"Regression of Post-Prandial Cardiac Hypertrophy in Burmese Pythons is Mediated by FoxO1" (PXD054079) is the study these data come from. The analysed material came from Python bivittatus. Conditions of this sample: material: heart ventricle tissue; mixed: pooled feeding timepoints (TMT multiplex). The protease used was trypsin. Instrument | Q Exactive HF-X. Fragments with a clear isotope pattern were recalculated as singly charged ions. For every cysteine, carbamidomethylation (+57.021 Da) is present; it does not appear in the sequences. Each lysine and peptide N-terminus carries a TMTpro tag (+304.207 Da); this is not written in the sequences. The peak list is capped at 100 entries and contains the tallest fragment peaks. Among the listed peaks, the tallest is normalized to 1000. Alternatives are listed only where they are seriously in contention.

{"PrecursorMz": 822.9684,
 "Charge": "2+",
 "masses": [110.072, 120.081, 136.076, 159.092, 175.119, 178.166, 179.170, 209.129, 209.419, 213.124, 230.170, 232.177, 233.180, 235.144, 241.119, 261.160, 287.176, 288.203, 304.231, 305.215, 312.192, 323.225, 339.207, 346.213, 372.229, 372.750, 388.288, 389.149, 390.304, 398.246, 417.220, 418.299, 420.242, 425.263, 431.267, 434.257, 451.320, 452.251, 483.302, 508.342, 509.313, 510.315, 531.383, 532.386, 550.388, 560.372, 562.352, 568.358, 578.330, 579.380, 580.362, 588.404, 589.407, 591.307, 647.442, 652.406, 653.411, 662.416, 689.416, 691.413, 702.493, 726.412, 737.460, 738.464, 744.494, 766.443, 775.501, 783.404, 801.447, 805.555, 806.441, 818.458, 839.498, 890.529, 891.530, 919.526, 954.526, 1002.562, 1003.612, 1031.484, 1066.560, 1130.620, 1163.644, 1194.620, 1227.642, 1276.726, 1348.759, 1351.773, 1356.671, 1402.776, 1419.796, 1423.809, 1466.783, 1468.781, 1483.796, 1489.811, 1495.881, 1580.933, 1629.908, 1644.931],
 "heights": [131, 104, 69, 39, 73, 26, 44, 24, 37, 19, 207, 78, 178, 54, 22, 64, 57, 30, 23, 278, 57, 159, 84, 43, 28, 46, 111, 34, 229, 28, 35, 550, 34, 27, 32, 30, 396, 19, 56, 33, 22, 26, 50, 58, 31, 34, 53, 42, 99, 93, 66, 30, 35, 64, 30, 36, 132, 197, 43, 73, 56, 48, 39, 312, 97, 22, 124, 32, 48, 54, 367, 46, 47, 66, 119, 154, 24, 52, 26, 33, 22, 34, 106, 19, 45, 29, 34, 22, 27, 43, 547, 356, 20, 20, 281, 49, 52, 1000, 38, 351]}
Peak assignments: 451.32 is y1 | 579.38 is y2 | 726.41 is y3 | 839.50 is y4 | 954.53 is y5 | 1227.64 is y7 | 418.30 is b1 | 578.33 is b2 | 691.41 is b3 | 806.44 is b4 | 919.53 is b5 | 1066.56 is b6 | 1194.62 is b7 | 562.35 is y2-NH3 | 662.42 is y3-CH4SO | 775.50 is y4-CH4SO | 890.53 is y5-CH4SO | 1003.61 is y6-CH4SO | 1163.64 is y7-CH4SO | 1002.56 is b6-CH4SO | 1130.62 is b7-CH4SO | 390.30 is a1 | 891.53 is a5 | 1644.93 is p | 389.15 is int. CLD | 305.22 is tag ion
Putative peptide: ICLDIM[Oxidation]QK [99%]
Modified residues: oxidation on M6
Precursor mass error: -0.8 ppm
Cleavages seen: 7 of 7
Stretches of unproven order: none